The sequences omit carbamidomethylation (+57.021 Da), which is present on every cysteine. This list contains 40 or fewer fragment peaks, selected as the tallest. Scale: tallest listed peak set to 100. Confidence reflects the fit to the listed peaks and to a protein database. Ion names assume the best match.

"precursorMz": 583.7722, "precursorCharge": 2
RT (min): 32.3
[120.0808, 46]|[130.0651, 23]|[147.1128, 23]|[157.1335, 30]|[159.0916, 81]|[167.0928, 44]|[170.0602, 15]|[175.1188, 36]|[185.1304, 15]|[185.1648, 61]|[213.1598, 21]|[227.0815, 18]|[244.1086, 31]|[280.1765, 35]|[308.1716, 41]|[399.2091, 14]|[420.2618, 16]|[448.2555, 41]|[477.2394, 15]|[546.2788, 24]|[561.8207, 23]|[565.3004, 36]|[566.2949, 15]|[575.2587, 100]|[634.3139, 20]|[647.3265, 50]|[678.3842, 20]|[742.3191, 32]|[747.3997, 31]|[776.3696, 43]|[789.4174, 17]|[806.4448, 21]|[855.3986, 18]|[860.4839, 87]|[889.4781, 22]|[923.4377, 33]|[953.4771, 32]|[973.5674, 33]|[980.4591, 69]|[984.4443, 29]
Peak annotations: {"y1 +R": 175.1188, "y3 +SH": 399.2091, "y4 +F": 546.2788, "y5 +T": 647.3265, "y6 +E": 776.3696, "y7 +F": 923.4377, "y8 +G": 980.4591, "b2 +WG": 244.1086, "prec-NH3++": 575.2587, "imm(F)": 120.0808, "imm(W)": 159.0916}
Best hit: WGFETFSHR
ID confidence: 99%
Mods: none; Formula: C55H71N15O14; Theoretical neutral mass: 1165.5305 Da; Mass error: -0.6 ppm; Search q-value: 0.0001; Neutral mass: 1165.530 Da; Order not shown by the fragments: S7-H8

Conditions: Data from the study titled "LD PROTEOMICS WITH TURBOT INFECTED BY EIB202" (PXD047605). Organism: Scophthalmus maximus. Experimental condition: material: liver lipid droplets; time: 48 hours post-injection; treatment: PBS injection (control). For digestion, trypsin was used. Tandem mass spectra were obtained on Q Exactive HF by means of HCD fragmentation.